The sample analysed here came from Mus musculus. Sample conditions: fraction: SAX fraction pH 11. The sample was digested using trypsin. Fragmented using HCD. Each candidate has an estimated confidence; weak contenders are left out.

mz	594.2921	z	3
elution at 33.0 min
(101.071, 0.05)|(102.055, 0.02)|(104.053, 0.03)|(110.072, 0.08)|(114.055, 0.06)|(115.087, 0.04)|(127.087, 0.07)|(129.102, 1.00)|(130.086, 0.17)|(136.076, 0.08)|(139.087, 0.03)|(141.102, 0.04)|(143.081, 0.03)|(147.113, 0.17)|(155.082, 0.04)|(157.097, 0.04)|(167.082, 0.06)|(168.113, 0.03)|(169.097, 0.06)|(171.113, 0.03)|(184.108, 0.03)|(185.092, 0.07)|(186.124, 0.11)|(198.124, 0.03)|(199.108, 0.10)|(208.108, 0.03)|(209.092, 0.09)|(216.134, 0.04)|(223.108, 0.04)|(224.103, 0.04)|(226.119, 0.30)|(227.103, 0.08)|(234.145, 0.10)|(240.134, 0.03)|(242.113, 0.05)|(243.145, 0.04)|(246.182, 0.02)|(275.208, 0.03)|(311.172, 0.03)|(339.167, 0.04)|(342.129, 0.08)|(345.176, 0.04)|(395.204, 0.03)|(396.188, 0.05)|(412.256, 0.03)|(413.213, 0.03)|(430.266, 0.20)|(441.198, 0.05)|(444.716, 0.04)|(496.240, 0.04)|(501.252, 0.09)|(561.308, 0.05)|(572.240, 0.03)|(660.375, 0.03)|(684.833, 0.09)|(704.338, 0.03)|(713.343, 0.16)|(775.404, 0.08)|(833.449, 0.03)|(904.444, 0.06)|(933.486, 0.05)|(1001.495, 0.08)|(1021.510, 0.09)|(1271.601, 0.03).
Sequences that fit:
1) (ac)-ANKGPSYGMSREVQSK [0.99]
Mods: acetylation on the N-terminus
Backbone bonds with an ion: 8 of 15
Protein's organism: Mus musculus
Precursor neutral mass: 1779.854 Da
Annotated peaks:
147.11: y1
234.15: y2
833.45: y7
1021.51: y9
1271.60: y11
684.83: y12(2+)
713.34: y13(2+)
114.06: b1
413.21: b4
129.10: y1-H2O
130.09: y1-NH3
216.13: y2-H2O
345.18: y3-NH3
704.34: y13-H2O(2+)
339.17: b3-NH3
395.20: b4-H2O
396.19: b4-NH3
224.10: GPS-H2O internal
242.11: GPS internal
101.07: Q immonium
102.06: E immonium
104.05: M immonium
136.08: Y immonium
Apparently also in the isolation window: GKPEDVMPSVK (2+, m/z 593.81): b2 186.12, y2 246.18, y4 430.27, y5 561.31, y6 660.38, y7 775.40, y8 904.44, y9 1001.50